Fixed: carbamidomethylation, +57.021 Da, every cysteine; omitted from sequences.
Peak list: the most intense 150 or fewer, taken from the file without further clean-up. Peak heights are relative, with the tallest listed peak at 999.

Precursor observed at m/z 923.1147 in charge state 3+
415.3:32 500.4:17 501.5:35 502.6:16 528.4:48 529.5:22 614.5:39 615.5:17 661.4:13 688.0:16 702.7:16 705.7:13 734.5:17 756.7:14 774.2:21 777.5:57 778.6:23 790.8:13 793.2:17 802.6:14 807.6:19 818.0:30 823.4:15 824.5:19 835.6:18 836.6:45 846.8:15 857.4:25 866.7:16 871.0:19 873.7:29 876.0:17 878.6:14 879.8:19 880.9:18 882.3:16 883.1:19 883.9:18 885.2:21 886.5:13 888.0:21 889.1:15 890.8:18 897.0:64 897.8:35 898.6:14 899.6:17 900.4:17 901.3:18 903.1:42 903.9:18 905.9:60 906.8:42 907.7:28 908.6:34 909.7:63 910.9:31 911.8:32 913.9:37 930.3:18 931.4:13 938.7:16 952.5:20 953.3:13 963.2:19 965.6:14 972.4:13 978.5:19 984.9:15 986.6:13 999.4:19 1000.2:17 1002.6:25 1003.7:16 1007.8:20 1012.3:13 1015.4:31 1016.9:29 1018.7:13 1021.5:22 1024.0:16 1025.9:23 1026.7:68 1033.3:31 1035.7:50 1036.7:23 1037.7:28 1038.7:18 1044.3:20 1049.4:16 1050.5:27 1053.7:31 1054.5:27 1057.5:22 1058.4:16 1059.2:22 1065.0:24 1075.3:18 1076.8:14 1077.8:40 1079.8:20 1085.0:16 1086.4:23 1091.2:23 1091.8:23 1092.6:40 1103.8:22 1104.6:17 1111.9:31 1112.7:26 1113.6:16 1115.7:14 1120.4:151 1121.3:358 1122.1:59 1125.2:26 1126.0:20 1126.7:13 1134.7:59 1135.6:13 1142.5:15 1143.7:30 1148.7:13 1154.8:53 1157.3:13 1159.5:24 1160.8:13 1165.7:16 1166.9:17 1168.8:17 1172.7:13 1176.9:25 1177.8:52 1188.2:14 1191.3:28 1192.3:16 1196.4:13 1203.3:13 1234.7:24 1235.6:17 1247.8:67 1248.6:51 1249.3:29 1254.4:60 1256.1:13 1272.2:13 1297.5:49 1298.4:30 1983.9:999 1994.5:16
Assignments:
- y4, 501.5
- y5, 614.5
- y6, 777.5
- y7, 908.6
- y8, 1037.7
- y19++, 1120.4
- b4, 415.3
- b5, 528.4
- b10, 1159.5
- b22++, 1247.8
- b5 M+1, 529.5
- y5 M+1, 615.5
- y6 M+1, 778.6
- y8 M+1, 1038.7
Assignment: AVMLLPMENCDSGALQEMYINLVR
Assignment confidence: 0.90
Modified residues: only the fixed ones
Chemical formula: C118H195N31O37S4
Precursor error: +0.4 ppm
Explained intensity: 12%
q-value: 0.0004
Taxon: Magallana gigas
Measured neutral mass: 2766.322 Da

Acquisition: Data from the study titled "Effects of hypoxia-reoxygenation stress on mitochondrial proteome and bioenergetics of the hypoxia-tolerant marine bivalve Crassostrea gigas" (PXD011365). organism=Magallana gigas. Recorded for this sample: material: gill mitochondria; extract: phosphoprotein-enriched mitochondrial proteins. The proteins had been digested by trypsin. The fragment scans are low resolution (about ±0.5 m/z).